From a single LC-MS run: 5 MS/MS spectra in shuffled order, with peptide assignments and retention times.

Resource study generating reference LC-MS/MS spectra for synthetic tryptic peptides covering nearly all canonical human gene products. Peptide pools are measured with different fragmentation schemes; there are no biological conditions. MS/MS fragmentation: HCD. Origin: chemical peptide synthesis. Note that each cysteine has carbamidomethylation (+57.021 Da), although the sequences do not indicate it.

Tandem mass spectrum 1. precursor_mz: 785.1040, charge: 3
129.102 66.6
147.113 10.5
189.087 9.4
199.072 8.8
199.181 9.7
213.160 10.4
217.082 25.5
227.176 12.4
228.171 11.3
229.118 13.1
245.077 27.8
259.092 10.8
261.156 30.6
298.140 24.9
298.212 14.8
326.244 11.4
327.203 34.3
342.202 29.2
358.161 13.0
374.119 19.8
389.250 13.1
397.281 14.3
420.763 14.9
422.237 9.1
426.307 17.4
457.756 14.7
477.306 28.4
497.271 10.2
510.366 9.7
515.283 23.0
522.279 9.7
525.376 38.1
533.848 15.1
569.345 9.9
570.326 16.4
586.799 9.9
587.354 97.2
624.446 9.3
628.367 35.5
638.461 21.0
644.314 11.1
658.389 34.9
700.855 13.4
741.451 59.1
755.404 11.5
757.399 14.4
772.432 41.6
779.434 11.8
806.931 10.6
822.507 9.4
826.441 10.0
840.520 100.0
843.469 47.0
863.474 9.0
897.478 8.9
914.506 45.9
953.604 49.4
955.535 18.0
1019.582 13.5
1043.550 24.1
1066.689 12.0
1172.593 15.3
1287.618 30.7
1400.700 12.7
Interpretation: DTVKALLVLLDEEAANAPTKNK
Assignment confidence: confident, 99%
Other contenders: none in contention
Peak labels:
ion	m/z
y1-H2O+	129.102
y1+	147.113
a2+	189.087
b2-H2O+	199.072
internal LL-CO	199.181
internal LV	213.160
b2+	217.082
internal LL	227.176
internal VK	228.171
internal LD	229.118
internal DE	245.077
internal EE	259.092
y2+	261.156
b3-H2O+	298.140
internal ALL	298.212
internal LLV	326.244
internal PTK	327.203
internal LLD	342.202
internal LDE	358.161
internal DEE	374.119
y3+	389.250
internal ALLV	397.281
b8++	420.763
y8++	422.237
internal KALL	426.307
y9++	457.756
b9++	477.306
b5-H2O+	497.271
b5+	515.283
y10++	522.279
b10++	533.848
y5-H2O+	569.345
y5-NH3+	570.326
y11++	586.799
y5+	587.354
b6+	628.367
y12++	644.314
y6+	658.389
y13++	700.855
b7+	741.451
y7-NH3+	755.404
y14++	757.399
y7+	772.432
precursor-NH3+++	779.434
y15++	806.931
b8-H2O+	822.507
y8-NH3+	826.441
b8+	840.520
y8+	843.469
y16++	863.474
y9-NH3+	897.478
y9+	914.506
b9+	953.604
y18++	955.535
y19++	1019.582
y10+	1043.550
b10+	1066.689
y11+	1172.593
y12+	1287.618
y13+	1400.700
tR = 52.7 min

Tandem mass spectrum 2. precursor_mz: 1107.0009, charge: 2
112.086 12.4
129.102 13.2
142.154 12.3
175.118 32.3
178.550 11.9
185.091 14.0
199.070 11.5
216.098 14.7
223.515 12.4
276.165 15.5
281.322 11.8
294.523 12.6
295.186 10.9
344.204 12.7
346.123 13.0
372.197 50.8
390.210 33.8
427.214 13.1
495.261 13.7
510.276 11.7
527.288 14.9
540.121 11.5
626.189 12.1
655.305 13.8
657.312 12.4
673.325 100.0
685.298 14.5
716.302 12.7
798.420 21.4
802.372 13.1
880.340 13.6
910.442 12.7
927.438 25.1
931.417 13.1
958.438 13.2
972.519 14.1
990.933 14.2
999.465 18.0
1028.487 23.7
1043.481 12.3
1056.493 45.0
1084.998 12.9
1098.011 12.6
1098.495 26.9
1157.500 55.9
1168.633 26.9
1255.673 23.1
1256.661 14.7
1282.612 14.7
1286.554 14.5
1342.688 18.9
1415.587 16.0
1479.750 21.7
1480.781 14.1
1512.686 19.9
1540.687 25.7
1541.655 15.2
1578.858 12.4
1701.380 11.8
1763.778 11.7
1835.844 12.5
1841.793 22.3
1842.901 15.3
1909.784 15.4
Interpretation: SQRPSLEEEPEEEPGEGGTR
Assignment confidence: confident, 99%
Other contenders: none in contention
Peak labels:
ion	m/z
immonium R-NH3	112.086
y1+	175.118
internal PS	185.091
b2-NH3+	199.070
b2+	216.098
y2+	276.165
a3+	344.204
b3+	372.197
y4+	390.210
y7-H2O+	655.305
y7+	673.325
internal PSLEEE	685.298
b7+	798.420
y8+	802.372
b8-NH3+	910.442
b8+	927.438
y9+	931.417
y18-NH3++	990.933
y18++	999.465
b9+	1056.493
precursor-H2O++	1098.011
precursor-NH3++	1098.495
y11+	1157.500
b11+	1282.612
y12+	1286.554
y13+	1415.587
a13+	1512.686
b13+	1540.687
y17+	1841.793
tR = 22.7 min

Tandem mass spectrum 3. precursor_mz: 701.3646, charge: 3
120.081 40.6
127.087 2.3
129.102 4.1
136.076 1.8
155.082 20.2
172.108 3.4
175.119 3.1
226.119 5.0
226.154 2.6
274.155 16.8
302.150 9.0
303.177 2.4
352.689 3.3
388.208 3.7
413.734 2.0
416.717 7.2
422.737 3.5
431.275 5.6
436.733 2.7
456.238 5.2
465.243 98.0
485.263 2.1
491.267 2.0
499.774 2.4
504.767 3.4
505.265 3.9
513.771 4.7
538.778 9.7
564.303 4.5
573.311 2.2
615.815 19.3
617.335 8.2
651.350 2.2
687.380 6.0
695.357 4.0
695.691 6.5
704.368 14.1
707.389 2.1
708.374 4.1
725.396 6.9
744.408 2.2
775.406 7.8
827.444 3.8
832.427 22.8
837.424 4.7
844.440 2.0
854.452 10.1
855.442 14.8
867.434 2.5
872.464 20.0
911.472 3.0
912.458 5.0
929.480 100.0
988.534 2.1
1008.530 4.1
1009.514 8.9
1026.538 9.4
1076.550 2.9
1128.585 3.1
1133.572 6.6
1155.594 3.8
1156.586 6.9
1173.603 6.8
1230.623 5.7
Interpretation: QGPKGSLGFPGFPGASGEKGAR
Assignment confidence: confident, 99%
Other contenders: none in contention
Peak labels:
ion	m/z
immonium F	120.081
internal GP-CO	127.087
internal GP	155.082
y1+	175.119
b5-NH3++	226.119
internal PK	226.154
internal GFP	302.150
y3+	303.177
y7++	352.689
y8++	388.208
y9++	416.717
y4+	431.275
b9++	436.733
y10-H2O++	456.238
y10++	465.243
b10++	485.263
b11-H2O++	504.767
b11-H2O++ iso1	505.265
b11++	513.771
y11++	538.778
y13++	615.815
y6+	617.335
b7-NH3+	651.350
precursor-H2O+++	695.357
precursor-NH3+++	695.691
y7+	704.368
b8-H2O+	707.389
b8-NH3+	708.374
b8+	725.396
y8+	775.406
y9+	832.427
y18-H2O++	837.424
b9-H2O+	854.452
b9-NH3+	855.442
b9+	872.464
y10-H2O+	911.472
y10-NH3+	912.458
y10+	929.480
b11-H2O+	1008.530
b11-NH3+	1009.514
b11+	1026.538
y11+	1076.550
y12+	1133.572
b12-H2O+	1155.594
b12-NH3+	1156.586
b12+	1173.603
y13+	1230.623
tR = 33.3 min

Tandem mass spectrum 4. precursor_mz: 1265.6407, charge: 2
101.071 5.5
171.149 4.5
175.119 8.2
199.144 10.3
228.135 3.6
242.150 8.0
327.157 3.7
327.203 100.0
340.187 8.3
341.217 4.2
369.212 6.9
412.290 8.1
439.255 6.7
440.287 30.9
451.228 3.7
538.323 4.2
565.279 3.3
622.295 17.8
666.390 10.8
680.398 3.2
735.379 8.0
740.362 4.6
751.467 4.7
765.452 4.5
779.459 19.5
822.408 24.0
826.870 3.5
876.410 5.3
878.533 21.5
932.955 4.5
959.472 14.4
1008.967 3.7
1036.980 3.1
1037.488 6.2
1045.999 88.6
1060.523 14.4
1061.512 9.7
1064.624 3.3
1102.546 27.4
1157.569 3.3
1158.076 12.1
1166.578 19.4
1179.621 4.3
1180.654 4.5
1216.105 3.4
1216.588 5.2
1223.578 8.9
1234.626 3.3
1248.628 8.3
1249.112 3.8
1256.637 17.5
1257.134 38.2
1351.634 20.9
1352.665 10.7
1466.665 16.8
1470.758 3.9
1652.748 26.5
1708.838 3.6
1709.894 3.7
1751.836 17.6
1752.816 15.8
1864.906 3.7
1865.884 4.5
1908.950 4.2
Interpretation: VVQLPEIVWDQYTHSLGNFER
Assignment confidence: confident, 99%
Other contenders: none in contention
Peak labels:
ion	m/z
immonium Q	101.071
a2+	171.149
y1+	175.119
b2+	199.144
internal VQ	228.135
internal QL	242.150
b3+	327.203
internal LPE	340.187
internal VQL	341.217
a4+	412.290
internal PEIV	439.255
b4+	440.287
y3+	451.228
y4+	565.279
y5+	622.295
b6+	666.390
y6+	735.379
internal PEIVWD	740.362
a7+	751.467
b7+	779.459
y7+	822.408
y13++	826.870
y14++	876.410
b8+	878.533
y15++	932.955
y8+	959.472
y17-H2O++	1036.980
y17-NH3++	1037.488
y17++	1045.999
y9+	1060.523
b9+	1064.624
y18++	1102.546
y19-H2O++	1157.569
y19-NH3++	1158.076
y19++	1166.578
b10+	1179.621
y20++	1216.105
y10+	1223.578
precursor-H2O++	1256.637
precursor-NH3++	1257.134
y11+	1351.634
y12+	1466.665
b12+	1470.758
y13+	1652.748
y14+	1751.836
y15+	1864.906
tR = 54.1 min

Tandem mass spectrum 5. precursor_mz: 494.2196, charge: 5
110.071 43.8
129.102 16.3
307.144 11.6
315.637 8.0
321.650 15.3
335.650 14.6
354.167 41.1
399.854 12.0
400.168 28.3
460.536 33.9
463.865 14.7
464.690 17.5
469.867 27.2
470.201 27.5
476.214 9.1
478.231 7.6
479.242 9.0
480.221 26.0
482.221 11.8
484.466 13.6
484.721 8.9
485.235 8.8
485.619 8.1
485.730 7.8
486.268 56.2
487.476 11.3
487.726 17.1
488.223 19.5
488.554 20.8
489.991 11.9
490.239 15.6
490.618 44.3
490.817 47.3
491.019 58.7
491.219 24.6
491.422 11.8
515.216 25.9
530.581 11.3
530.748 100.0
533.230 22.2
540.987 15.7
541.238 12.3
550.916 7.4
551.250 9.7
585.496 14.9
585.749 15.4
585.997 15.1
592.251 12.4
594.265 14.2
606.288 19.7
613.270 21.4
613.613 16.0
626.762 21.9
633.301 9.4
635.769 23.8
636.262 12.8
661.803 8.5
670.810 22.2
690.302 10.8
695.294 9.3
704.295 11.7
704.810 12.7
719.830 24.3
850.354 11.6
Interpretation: RDSSSHEETPGSHPLYGHGECK
Assignment confidence: confident, 99%
Other contenders: none in contention
Peak labels:
ion	m/z
immonium H	110.071
y1-H2O+	129.102
y2+	307.144
y5++	315.637
b6++	335.650
y9+++	354.167
y10+++	399.854
b7++	400.168
b8++	464.690
b13+++	469.867
b13+++ iso1	470.201
y13+++	480.221
y8++	482.221
precursor-H2O^5	490.618
precursor-NH3^5	490.817
precursor-NH3^5 iso1	491.019
precursor-NH3^5 iso2	491.219
precursor-NH3^5 iso3	491.422
b9++	515.216
y9++	530.748
b5+	533.230
b11++	592.251
b16+++	594.265
b17+++	613.270
b12-H2O++	626.762
b12++	635.769
b13-H2O++	695.294
b13++	704.295
y13++	719.830
y7+	850.354
tR = 13.7 min